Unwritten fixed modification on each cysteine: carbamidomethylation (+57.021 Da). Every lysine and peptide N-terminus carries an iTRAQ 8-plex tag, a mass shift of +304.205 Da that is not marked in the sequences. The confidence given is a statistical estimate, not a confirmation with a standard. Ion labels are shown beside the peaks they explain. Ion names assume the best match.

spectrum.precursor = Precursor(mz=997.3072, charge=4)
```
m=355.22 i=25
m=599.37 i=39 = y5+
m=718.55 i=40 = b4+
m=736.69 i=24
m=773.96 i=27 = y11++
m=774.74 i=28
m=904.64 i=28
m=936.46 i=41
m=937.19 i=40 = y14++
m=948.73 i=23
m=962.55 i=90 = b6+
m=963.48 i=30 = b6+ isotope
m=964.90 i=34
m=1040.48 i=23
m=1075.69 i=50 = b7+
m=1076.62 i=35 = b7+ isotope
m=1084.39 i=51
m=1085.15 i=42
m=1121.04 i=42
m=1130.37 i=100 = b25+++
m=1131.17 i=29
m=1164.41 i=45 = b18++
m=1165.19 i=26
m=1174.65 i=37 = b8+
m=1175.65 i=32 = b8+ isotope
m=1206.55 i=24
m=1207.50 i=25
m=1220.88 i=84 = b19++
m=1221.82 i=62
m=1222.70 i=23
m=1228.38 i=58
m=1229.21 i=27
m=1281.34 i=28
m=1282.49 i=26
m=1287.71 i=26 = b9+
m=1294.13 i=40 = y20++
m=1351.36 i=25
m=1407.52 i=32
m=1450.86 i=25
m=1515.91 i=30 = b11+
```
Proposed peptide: GNEIEDLVLLDEESRPVNLPPALKHPQELL (prob. 90%)
Modified residues: only the fixed ones
Elemental formula: C164[13C]14H293N45[15N]2O55
Calculated mass: 3985.1986 Da
Mass error: +0.3 ppm
Observed mass: 3985.200 Da
Stretches of unproven order: G1-I4, E5-D6, E12-P16, V17-N18, P20-H25, P26-L30

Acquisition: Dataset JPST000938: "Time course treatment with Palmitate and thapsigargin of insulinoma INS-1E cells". Species of origin: Rattus rattus. The protease used was trypsin. Instrument: LTQ Orbitrap Velos; fragmentation: CID. MS2 resolution: low (0.5 m/z tolerance).